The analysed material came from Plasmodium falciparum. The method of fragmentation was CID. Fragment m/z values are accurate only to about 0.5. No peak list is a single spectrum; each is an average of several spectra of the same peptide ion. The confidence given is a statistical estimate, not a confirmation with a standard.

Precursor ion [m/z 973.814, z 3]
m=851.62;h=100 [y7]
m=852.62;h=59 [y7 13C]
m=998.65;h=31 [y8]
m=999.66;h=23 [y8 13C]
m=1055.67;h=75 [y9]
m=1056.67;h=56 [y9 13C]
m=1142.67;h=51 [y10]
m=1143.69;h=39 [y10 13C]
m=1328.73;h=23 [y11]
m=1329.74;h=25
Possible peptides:
- MDGTLNETPIKDFEWSGFPTIFFVK - 60%